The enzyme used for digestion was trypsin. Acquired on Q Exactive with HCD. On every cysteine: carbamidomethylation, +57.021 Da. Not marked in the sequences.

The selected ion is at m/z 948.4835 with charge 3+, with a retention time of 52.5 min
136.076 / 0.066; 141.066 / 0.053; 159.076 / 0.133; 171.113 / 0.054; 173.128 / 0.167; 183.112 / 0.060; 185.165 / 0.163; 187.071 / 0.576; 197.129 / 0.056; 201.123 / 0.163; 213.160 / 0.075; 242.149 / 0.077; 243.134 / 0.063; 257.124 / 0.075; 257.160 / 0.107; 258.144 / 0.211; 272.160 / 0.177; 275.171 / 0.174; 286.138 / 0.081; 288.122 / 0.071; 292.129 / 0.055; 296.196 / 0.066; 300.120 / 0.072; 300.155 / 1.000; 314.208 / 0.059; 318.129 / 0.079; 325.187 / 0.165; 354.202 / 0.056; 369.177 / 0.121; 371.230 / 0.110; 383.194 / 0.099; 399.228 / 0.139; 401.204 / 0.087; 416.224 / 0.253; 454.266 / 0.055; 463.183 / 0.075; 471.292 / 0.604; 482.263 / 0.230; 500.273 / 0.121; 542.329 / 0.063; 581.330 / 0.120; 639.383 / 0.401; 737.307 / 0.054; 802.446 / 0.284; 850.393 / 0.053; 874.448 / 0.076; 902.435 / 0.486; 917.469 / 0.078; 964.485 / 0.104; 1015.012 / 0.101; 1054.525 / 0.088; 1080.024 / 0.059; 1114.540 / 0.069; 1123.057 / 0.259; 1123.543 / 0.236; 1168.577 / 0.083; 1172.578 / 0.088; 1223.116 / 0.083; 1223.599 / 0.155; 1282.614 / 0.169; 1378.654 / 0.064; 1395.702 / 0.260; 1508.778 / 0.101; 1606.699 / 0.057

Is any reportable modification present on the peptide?
Modifications to report: none.

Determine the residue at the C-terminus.
The residue is lysine (K).

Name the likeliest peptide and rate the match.
GELVTVSETYQQILNNHDYPAPVQK
Match confidence: 99%

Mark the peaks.
ion	m/z
imm. Y	136.076
a2	159.076
int(VT-CO)	173.128
int(VT-H2O)	183.112
int(LV-CO)	185.165
b2	187.071
int(PV)	197.129
int(VT)	201.123
int(LV)	213.160
int(QI)	242.149
int(EL)	243.134
int(QQ)	257.124
y2-H2O	257.160
y2-NH3	258.144
a3	272.160
y2	275.171
int(YQ)	292.129
int(LVT-H2O)	296.196
int(SET-H2O)	300.120
b3	300.155
int(LVT)	314.208
int(SET)	318.129
int(PVQ)	325.187
a4	371.230
b4	399.228
y4-NH3	454.266
y4	471.292
b5-H2O	482.263
b5	500.273
y5	542.329
b6-H2O	581.330
y6	639.383
y7	802.446
y15-NH3^2	874.448
y8	917.469
y16^2	964.485
y17^2	1015.012
y9	1054.525
y19-NH3^2	1114.540
y19^2	1123.057
y10	1168.577
y20^2	1172.578
y21^2	1223.116
y11	1282.614
y12	1395.702
y13	1508.778

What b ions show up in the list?
b2, b3, b4 and b5.

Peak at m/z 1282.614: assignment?
Identity of m/z 1282.614: y11 - the last 11 residues (NNHDYPAPVQK), charge 1+.